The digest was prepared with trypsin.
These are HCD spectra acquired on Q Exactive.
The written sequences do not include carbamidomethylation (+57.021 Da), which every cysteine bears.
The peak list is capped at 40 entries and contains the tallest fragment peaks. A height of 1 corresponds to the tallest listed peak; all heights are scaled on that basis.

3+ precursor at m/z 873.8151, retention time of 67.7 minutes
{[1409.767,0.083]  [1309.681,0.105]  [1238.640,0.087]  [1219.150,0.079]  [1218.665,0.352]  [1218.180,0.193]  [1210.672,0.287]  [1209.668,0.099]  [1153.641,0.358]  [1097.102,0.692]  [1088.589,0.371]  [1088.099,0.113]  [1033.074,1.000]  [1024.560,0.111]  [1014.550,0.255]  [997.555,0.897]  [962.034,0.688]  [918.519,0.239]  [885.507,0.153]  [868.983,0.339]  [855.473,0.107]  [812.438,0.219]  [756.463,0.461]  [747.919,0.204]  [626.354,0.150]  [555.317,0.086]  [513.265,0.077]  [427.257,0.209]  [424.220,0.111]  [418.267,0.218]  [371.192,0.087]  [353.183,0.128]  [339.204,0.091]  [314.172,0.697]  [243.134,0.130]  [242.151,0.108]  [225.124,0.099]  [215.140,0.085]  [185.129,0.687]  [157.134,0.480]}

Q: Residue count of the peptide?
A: 24 residues long.

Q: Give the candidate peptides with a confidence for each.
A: ALELQAASVLERQPVEEPLQTGIK (near certain)

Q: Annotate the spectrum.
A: 157.134 [a(2)], 185.129 [b(2)], 215.140 [int. LE-CO], 225.124 [int. LE-H2O], 242.151 [int. LQ], 243.134 [int. LE], 314.172 [b(3)], 339.204 [int. PLQ], 353.183 [int. ELQ-H2O], 371.192 [int. ELQ], 418.267 [y(4)], 427.257 [b(4)], 555.317 [b(5)], 626.354 [b(6)], 747.919 [y(13)++], 756.463 [y(7)], 812.438 [y(14)++], 868.983 [y(15)++], 885.507 [y(8)], 918.519 [y(16)++], 962.034 [y(17)++], 997.555 [y(18)++], 1014.550 [y(9)], 1024.560 [y(19)-NH3++], 1033.074 [y(19)++], 1088.099 [y(20)-H2O++], 1088.589 [y(20)-NH3++], 1097.102 [y(20)++], 1153.641 [y(21)++], 1210.672 [y(11)], 1409.767 [b(13)]

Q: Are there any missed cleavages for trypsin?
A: Count: 1. Location: after R12.

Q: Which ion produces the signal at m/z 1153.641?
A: At m/z 1153.641: y(21)++, corresponding to the last 21 residues (LQAASVLERQPVEEPLQTGIK), charge 2+.

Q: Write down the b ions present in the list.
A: b2, b3, b4, b5, b6 and b13.

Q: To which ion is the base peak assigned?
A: m/z 1033.074, ion y(19)++, the last 19 residues (AASVLERQPVEEPLQTGIK), charge 2+.